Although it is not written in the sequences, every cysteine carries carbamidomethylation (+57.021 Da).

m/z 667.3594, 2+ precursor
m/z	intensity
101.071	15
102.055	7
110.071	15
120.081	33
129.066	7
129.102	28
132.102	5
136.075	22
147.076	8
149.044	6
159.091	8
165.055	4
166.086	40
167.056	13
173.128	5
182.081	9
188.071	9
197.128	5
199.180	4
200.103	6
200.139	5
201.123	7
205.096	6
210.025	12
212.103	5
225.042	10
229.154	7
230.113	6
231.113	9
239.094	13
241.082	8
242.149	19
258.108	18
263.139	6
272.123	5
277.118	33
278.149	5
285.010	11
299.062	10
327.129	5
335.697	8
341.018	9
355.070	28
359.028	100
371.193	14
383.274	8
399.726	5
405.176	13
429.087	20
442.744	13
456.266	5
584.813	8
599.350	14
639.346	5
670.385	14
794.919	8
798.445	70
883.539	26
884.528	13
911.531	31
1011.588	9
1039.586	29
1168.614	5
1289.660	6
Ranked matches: {"RLISEAQIQEF": 0.99}
Modifications: none | Formula: C59H96N16O19 | Calculated mass: 1332.7038 Da | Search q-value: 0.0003 | Organism: Homo sapiens | Measured neutral mass: 1332.704 Da | Order not shown by the fragments: R1-I3, S4-E5
Marked peaks:
* 101.071 = Q immonium
* 102.055 = E immonium
* 120.081 = F immonium
* 166.086 = y1
* 277.118 = y2-H2O
* 335.697 = b6++
* 371.193 = IQE internal
* 383.274 = b3
* 399.726 = b7++
* 405.176 = y3-H2O
* 456.266 = b8++
* 584.813 = b10++
* 599.350 = b5
* 670.385 = b6
* 798.445 = b7
* 883.539 = a8
* 911.531 = b8
* 1011.588 = a9
* 1039.586 = b9
* 1168.614 = b10

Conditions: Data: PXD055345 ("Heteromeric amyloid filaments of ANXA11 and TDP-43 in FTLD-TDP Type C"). Sample from Homo sapiens. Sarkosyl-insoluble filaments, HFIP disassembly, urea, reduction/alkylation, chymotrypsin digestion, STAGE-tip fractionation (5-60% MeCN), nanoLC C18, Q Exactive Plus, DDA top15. Sample conditions: material: prefrontal cortex, sarkosyl-insoluble filament extract; clinical group: FTLD-TDP type C; extract: sarkosyl-insoluble, chymotrypsin digest; fraction: 2. Digest: chymotrypsin. Instrument = Q Exactive Plus; fragmentation = HCD.